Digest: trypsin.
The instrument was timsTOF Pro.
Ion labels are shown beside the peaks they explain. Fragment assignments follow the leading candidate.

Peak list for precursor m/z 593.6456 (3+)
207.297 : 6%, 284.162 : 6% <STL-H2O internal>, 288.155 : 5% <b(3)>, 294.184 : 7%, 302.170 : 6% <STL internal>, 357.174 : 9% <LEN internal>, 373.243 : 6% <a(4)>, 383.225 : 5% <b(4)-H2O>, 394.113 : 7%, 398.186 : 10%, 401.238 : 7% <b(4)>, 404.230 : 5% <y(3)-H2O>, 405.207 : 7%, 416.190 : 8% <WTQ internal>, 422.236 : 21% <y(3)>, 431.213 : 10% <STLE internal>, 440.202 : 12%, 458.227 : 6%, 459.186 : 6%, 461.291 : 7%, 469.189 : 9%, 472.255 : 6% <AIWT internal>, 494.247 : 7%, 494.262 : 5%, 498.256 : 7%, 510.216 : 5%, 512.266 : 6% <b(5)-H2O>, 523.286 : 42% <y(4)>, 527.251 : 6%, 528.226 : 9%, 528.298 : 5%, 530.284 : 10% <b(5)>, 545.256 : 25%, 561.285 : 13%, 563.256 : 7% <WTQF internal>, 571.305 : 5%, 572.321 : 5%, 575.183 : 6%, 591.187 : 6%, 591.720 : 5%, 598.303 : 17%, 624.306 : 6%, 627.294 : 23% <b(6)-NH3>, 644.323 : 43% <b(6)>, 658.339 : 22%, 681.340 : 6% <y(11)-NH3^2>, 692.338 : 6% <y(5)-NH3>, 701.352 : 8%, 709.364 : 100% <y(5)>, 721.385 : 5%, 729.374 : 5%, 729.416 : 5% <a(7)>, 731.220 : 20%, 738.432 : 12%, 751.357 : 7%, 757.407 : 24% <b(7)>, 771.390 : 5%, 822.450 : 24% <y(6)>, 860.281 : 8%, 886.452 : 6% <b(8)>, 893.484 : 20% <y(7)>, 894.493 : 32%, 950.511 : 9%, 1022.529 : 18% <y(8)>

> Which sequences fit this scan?
VSTLENIEAIWTQFK (prob. 99%)

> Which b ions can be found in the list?
b3, b4, b5, b6, b7 and b8.

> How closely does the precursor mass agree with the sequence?
The mass error is -5.7 ppm, as the calculated m/z is 593.6490.

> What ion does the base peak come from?
m/z 709.364 is y(5): the last 5 residues (WTQFK), charge 1+.

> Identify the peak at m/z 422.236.
At m/z 422.236: y(3), corresponding to the last 3 residues (QFK), charge 1+.